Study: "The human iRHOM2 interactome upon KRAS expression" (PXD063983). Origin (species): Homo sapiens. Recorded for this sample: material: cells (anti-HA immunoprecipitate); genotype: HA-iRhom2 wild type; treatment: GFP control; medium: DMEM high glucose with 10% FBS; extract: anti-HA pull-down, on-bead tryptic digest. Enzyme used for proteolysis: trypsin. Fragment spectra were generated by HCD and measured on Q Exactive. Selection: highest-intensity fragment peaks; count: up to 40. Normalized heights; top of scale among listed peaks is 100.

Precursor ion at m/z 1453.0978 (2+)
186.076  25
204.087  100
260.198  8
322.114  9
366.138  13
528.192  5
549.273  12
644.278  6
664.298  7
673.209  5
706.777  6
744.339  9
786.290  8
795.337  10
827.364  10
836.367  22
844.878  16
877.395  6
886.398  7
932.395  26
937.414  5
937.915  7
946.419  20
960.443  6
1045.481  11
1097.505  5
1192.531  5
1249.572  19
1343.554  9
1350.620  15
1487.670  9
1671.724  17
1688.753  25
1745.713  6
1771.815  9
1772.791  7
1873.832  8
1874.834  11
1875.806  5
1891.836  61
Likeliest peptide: SN[Glycan:HexNAc2Hex5]HTGFLHMDC[Carbamidomethyl]EIK
Confidence: high
Mods: an N-glycan of composition HexNAc2Hex5 on N2 and carbamidomethylation on C11; Elemental formula: C117H185N23O58S2; Precursor mass error: +4.7 ppm; Bonds covered: 9 of 13; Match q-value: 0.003; Protein: Inactive rhomboid protein 2 (RHBDF2, Q6PJF5); Location: 583-596; Organism: Homo sapiens
Peak identities: 204.087 HexNAc oxonium, 1891.836 Y1, 932.395 y7, 1688.753 Y0, 186.076 HexNAc-H2O oxonium, 946.419 Y1^2, 1249.572 y10, 844.878 Y0^2, 1350.620 y11, 366.138 HexHexNAc oxonium, 549.273 y4, 1045.481 y8, 795.337 y6, 744.339 y12^2, 1487.670 y12, 322.114 b3-17, 260.198 y2, 664.298 y5, 877.395 b8-17, 706.777 b12-17^2, 644.278 b6, 528.192 Hex2HexNAc oxonium